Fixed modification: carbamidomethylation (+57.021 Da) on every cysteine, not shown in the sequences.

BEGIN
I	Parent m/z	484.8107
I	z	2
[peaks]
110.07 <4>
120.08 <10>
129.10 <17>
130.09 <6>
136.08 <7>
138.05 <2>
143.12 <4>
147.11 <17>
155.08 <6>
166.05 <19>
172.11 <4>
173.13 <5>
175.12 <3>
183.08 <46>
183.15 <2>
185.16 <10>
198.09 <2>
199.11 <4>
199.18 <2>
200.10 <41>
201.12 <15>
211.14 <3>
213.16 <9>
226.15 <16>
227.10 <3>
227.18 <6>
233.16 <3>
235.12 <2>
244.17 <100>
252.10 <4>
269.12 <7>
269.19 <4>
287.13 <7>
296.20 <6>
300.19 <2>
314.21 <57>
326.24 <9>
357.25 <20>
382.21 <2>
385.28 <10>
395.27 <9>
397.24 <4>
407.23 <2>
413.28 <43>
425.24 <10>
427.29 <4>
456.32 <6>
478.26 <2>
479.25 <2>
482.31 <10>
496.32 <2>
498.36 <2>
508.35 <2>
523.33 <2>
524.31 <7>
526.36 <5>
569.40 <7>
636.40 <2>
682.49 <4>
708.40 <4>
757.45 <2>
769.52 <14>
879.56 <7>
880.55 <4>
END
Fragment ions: y1+ = 147.11, y2+ = 244.17, y3+ = 357.25, y4+ = 456.32, y5+ = 569.40, y6+ = 682.49, y7+ = 769.52, b2+ = 200.10, b3+ = 287.13, y1-H2O+ = 129.10, y1-NH3+ = 130.09, y2-H2O+ = 226.15, y8-H2O+ = 879.56, y8-NH3+ = 880.55, b2-NH3+ = 183.08, b3-H2O+ = 269.12, b4-H2O+ = 382.21, a2+ = 172.11, int(SL-CO) = 173.13, int(IP-CO) = 183.15, int(LV-CO) = 185.16, int(LL-CO) = 199.18, int(SL) = 201.12, int(IP) = 211.14, int(LV) = 213.16, int(LL) = 227.18, int(SLL-H2O) = 296.20, int(SLL) = 314.21, int(LLV) = 326.24, int(SLLV) = 413.28
Peptide candidates:
- AQSLLVIPK, 0.99
Mods: none
Elemental formula: C45H81N11O12
Share of listed intensity explained: 76%
Cleavages seen: 7 of 8
Neutral mass: 967.607 Da
Peptide ends: one end was not made by the enzyme
Order not fixed by the main ion series: A1-Q2

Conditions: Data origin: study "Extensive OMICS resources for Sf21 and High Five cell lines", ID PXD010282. Species in the dataset: Spodoptera frugiperda and Trichoplusia ni. Sample details: strain: Sf21; material: cells; extract: tryptic peptides, high pH reversed-phase prefractionated; method: MaxQuant Andromeda peak list, HCD FTMS. enzyme=trypsin. Multiply charged fragments may be listed at their singly charged m/z, since the data were charge-deconvoluted.